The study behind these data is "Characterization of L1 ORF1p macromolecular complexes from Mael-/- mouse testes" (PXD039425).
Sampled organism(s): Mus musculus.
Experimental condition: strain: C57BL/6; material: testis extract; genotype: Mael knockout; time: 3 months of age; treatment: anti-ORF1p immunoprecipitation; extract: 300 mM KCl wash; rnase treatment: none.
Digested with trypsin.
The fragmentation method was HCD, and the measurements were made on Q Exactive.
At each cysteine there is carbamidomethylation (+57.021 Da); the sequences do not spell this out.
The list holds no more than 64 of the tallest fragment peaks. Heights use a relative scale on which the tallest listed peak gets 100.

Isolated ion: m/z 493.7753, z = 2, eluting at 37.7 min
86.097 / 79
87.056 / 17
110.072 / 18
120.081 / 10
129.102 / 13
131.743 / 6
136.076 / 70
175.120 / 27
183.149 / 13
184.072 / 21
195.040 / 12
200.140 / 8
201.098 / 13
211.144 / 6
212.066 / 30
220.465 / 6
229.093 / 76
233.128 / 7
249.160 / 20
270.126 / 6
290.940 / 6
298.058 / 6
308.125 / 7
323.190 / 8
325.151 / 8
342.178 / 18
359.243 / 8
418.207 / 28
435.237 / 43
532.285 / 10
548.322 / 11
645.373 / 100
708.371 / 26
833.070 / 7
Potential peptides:
  NNLPIPYR (0.99)
Chemical formula: C45H71N13O12
Precursor mass error: +1.6 ppm
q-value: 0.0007
Protein: Meiosis-specific coiled-coil domain-containing protein MEIOC (Meioc, A2AG06)
Position in protein: 491-498
Protein's organism: Mus musculus
Fragment ions:
y1+	175.120
y3+	435.237
y4+	548.322
y5+	645.373
y5++	323.190
b2+	229.093
b3+	342.178
y3-NH3+	418.207
b2-NH3+	212.066
b3-NH3+	325.151
a1+	87.056
a2+	201.098
internal-LP-CO	183.149
internal-LP	211.144
Imm-L/I	86.097
Imm-Y	136.076